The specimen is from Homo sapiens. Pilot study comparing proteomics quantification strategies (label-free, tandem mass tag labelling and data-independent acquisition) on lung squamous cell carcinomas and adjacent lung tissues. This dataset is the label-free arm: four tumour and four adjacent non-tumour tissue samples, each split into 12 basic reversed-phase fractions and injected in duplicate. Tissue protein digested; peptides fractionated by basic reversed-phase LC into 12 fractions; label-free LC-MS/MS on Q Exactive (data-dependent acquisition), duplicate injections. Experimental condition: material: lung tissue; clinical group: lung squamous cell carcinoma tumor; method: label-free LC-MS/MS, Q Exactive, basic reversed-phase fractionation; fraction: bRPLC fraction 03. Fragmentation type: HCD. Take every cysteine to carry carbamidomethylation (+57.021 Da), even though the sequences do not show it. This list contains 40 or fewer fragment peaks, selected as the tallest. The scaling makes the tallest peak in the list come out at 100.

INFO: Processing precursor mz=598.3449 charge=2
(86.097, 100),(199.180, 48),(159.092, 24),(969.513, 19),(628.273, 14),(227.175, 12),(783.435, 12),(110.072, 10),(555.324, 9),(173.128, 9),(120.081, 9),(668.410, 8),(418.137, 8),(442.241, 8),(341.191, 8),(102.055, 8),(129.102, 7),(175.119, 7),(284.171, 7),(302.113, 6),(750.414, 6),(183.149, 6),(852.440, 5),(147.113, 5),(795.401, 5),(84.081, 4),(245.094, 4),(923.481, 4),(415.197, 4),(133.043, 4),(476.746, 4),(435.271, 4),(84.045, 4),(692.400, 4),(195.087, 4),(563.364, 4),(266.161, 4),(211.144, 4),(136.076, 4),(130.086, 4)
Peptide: IIWDILTGHK
Confidence: 99%
PTMs: none
Monoisotopic mass: 1194.6761 Da
Mass error: -0.7 ppm
Matched intensity: 73%
Bonds covered: 8 of 9
From protein: Eukaryotic translation initiation factor 3 subunit B (EIF3B, P55884)
Measured neutral mass: 1194.675 Da
Order taken from the database: none
Assignments: 86.097 (immonium L/I), 199.180 (a2), 159.092 (immonium W), 969.513 (y8), 227.175 (b2), 783.435 (y7), 110.072 (immonium H), 555.324 (y5), 668.410 (y6), 442.241 (y4), 341.191 (y3), 129.102 (y1-H2O), 284.171 (y2), 302.113 (int WD), 147.113 (y1), 84.081 (immonium K-NH3), 415.197 (int IWD), 476.746 (y8-NH3^2), 195.087 (int GH), 266.161 (y2-H2O), 130.086 (y1-NH3)